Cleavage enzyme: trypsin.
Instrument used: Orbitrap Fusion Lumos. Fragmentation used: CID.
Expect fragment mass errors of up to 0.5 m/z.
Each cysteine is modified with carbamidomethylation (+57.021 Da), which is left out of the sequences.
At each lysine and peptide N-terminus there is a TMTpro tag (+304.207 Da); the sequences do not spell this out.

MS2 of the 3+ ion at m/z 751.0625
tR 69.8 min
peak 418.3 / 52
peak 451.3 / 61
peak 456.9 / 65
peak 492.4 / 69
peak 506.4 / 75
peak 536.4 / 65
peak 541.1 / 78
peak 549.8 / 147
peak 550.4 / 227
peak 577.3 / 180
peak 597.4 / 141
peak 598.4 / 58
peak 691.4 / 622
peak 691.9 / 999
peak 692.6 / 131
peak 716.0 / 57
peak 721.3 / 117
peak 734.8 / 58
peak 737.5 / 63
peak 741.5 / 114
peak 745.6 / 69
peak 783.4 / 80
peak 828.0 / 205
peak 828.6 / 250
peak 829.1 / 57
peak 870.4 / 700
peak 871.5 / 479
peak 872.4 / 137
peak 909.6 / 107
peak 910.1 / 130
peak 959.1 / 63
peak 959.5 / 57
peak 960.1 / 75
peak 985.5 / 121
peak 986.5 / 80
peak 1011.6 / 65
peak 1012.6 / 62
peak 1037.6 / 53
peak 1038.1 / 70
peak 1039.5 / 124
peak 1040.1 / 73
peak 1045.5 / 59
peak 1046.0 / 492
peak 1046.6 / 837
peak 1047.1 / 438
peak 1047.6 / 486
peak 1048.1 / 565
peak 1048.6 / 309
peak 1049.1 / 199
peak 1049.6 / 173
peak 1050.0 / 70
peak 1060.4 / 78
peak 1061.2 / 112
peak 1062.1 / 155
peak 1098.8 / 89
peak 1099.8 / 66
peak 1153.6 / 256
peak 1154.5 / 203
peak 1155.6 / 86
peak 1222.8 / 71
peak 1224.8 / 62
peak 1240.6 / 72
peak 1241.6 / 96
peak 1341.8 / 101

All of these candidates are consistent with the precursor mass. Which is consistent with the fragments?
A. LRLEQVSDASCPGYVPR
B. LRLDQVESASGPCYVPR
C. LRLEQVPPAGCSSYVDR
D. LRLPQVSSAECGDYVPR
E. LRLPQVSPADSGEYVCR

Chosen: E (LRLPQVSPADSGEYVCR). Per candidate, the matched b and y ions number 2 for A, 3 for B, 2 for C, 11 for D and 19 for E.

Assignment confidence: 99%
Labelled peaks: 418.3 (b1), 456.9 (b5++), 506.4 (b6++), 549.8 (b7++), 577.3 (y10++), 597.4 (y4), 691.4 (b10++), 783.4 (y6), 828.0 (b13++), 870.4 (y7), 871.5 (y7 iso1), 909.6 (b14++), 959.1 (b15++), 985.5 (y8), 986.5 (y8 iso1), 1011.6 (b6), 1039.5 (b16++ or y9-NH3), 1098.8 (b7), 1099.8 (b7 iso1), 1153.6 (y10), 1154.5 (y10 iso1), 1240.6 (y11)